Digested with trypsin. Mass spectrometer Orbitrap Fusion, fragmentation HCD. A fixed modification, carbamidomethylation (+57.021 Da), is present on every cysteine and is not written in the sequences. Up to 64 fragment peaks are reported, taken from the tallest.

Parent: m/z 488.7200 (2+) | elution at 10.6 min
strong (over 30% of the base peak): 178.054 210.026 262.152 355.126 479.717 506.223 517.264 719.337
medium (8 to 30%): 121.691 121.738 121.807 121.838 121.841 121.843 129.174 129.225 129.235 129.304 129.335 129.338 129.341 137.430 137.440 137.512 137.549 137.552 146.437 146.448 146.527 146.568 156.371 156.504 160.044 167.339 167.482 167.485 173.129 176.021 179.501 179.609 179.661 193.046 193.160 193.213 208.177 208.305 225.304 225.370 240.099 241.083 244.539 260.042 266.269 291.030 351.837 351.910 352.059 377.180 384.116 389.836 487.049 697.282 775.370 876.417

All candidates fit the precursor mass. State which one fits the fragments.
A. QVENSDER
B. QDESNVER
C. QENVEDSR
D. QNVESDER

Answer: C, QENVEDSR.

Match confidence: 98%
Labelled peaks: b2-H2O = 240.10; b2-NH3 = 241.08; y2 = 262.15; b3-NH3 = 355.13; y3 = 377.18; p-H2O^2 = 479.72; y4 = 506.22; b6-H2O = 697.28; y6 = 719.34